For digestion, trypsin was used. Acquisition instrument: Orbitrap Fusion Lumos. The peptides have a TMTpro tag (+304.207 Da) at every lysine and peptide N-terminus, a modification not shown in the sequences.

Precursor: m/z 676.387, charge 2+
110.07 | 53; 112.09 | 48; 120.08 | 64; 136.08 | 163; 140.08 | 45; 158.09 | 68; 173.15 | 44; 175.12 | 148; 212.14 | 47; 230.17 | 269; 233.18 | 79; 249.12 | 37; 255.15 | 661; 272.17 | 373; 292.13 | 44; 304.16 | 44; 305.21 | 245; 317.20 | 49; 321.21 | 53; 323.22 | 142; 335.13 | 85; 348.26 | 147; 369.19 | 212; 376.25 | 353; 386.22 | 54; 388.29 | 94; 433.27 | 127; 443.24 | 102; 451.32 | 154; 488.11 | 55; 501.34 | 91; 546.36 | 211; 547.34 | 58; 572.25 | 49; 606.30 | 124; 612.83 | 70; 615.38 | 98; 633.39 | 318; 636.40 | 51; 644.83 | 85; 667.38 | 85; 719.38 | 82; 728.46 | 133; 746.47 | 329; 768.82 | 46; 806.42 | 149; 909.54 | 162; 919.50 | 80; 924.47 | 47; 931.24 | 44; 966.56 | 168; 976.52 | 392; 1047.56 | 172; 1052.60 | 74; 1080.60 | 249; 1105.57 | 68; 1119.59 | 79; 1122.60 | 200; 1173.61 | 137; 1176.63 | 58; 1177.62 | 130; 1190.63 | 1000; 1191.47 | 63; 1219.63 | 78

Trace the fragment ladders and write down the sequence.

Precursor at m/z 676.387 and 2+, hence neutral mass 1350.759 Da.

y series | from C-terminus | start H2O + H+ (19.018):
y1 175.12: +156.10 = R
y2 272.17: +97.05 = P
y3 386.22: +114.05 = N
y4 443.24: +57.02 = G
y5 606.30: +163.06 = Y
y6 719.38: +113.08 = L/I
y7 806.42: +87.04 = S
y8 919.50: +113.08 = L/I
y9 976.52: +57.02 = G
Going from the last y ion to the whole peptide (MH+): 375.25 = A with the terminal +304.21

In the b series, reading runs from the N-terminus and begins at a proton (1.007):
b1 376.25: +375.24 = A with the terminal +304.21
b2 433.27: +57.02 = G
b3 546.36: +113.09 = L/I
b4 633.39: +87.03 = S
b5 746.47: +113.08 = L/I
b6 909.54: +163.07 = Y
b7 966.56: +57.02 = G
b8 1080.60: +114.04 = N
Gap from the last b ion to MH+ - H2O: 253.16 = a gap (could be P + R, in either order)

AGLSLYGNPR is the matched peptide, and its calculated mass is 1350.758 Da. The steps do not tell L from I, so the letters chosen there are not shown by the ladders.

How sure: very high, 99%
Fragment matches: 112.09 imm. R-NH3 | 136.08 imm. Y | 158.09 y1-NH3 | 175.12 y1 | 255.15 y2-NH3 | 272.17 y2 | 305.21 whole tag | 335.13 YGN internal | 348.26 a1 | 369.19 y3-NH3 | 376.25 b1 | 386.22 y3 | 433.27 b2 | 443.24 y4 | 546.36 b3 | 606.30 y5 | 615.38 b4-H2O | 633.39 b4 | 667.38 parent-H2O^2 | 719.38 y6 | 728.46 b5-H2O | 746.47 b5 | 806.42 y7 | 909.54 b6 | 919.50 y8 | 966.56 b7 | 976.52 y9 | 1052.60 a8 | 1080.60 b8